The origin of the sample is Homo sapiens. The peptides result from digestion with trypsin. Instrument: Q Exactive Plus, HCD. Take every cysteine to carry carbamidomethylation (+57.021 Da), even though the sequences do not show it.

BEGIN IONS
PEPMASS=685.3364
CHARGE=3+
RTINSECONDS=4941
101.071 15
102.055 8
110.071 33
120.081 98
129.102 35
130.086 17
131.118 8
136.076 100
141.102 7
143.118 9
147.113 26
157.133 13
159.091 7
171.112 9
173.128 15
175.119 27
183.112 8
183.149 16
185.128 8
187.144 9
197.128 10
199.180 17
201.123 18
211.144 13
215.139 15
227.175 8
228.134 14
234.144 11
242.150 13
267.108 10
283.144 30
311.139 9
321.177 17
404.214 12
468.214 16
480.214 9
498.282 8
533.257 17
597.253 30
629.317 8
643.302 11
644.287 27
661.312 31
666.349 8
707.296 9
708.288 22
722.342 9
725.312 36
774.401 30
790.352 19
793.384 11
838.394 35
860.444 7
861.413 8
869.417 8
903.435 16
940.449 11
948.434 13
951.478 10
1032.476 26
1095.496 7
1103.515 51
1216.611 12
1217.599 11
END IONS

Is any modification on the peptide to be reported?
Yes. Mods: oxidation on M14.

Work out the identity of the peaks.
[(136.076, "Imm-Y"), (120.081, "Imm-F"), (1103.515, "b9"), (725.312, "y6"), (129.102, "y1-H2O"), (838.394, "y7"), (110.071, "Imm-H"), (661.312, "b5"), (283.144, "a2"), (774.401, "y7-CH4SO"), (597.253, "y5"), (644.287, "b5-NH3"), (1032.476, "b8"), (147.113, "y1"), (708.288, "y6-NH3"), (790.352, "b6"), (321.177, "y3"), (199.180, "int(LL-CO)"), (130.086, "y1-NH3"), (533.257, "y5-CH4SO"), (468.214, "y4"), (903.435, "b7"), (101.071, "Imm-Q"), (157.133, "int(AL-CO)"), (242.150, "int(LQ)"), (404.214, "y4-CH4SO"), (1216.611, "b10"), (234.144, "y2"), (643.302, "b5-H2O"), (267.108, "int(HE)"), (951.478, "y8"), (311.139, "b2"), (707.296, "y6-H2O"), (185.128, "int(AL)"), (227.175, "int(LL)"), (102.055, "Imm-E")]

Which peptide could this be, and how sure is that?
YFNVHELEALLQEM(+15.99)SSK
Probability correct: 0.99